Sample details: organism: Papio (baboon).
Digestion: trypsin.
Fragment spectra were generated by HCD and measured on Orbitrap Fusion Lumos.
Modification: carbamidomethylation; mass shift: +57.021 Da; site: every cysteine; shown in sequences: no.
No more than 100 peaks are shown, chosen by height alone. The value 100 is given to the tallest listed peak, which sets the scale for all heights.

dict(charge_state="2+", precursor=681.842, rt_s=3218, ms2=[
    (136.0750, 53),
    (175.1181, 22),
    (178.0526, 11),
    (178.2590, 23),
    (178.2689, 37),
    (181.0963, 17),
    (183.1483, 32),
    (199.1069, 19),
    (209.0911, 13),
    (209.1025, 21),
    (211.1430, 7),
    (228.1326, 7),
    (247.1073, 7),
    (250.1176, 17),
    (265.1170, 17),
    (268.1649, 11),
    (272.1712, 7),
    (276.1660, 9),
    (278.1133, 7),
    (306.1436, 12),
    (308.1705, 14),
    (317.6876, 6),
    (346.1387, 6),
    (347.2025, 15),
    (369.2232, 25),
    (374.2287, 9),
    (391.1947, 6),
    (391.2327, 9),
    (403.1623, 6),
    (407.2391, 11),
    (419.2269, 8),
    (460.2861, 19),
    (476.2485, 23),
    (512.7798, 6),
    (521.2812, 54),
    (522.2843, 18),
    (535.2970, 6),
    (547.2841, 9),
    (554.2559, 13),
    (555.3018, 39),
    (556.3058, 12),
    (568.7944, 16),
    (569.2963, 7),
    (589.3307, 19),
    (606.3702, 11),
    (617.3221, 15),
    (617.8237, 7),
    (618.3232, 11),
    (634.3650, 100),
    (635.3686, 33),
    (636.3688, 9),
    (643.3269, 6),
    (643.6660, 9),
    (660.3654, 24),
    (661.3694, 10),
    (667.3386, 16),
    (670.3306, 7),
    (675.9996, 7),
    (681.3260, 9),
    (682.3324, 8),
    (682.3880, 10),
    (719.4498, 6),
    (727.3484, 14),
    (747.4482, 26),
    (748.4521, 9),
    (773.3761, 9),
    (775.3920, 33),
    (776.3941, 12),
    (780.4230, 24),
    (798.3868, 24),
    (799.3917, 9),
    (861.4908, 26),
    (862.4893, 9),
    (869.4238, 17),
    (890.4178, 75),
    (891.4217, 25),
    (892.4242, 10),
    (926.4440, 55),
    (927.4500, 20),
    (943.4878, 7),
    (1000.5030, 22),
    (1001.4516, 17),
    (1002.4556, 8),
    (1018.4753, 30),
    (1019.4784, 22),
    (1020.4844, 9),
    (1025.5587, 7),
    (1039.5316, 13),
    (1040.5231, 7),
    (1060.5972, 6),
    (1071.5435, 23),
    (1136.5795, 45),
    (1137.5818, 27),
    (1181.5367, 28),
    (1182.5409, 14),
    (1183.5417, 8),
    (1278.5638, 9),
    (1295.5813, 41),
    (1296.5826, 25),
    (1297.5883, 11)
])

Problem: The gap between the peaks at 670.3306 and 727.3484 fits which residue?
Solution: Between the peaks lies a gap of 57.0178, matching glycine (G), for which the residue mass is 57.0215.

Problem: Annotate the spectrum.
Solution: 175.1181 is y1, 199.1069 is a2, 209.0911 is b2-H2O, 268.1649 is internal-PLG, 272.1712 is y2, 306.1436 is b3-H2O, 369.2232 is y3, 419.2269 is b4-H2O, 476.2485 is b5-H2O, 547.2841 is b6-H2O, 555.3018 is y4, 556.3058 is y4 13C, 568.7944 is y11²⁺, 569.2963 is y11²⁺ 13C, 617.3221 is y12²⁺, 617.8237 is y12²⁺ 13C, 670.3306 is y5, 727.3484 is y6, 798.3868 is y7, 799.3917 is y7 13C, 869.4238 is y8, 926.4440 is y9, 927.4500 is y9 13C, 1039.5316 is y10, 1136.5795 is y11, 1137.5818 is y11 13C

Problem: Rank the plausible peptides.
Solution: {"EPPLGAAGDWPPR": "99%"}

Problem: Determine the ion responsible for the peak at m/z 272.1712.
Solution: m/z 272.1712: y2, the last 2 residues (PR), charge 1+.

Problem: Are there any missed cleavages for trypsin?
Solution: Zero missed sites.

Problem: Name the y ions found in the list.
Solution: y1, y2, y3, y4, y5, y6, y7, y8, y9, y10, y11 and y12.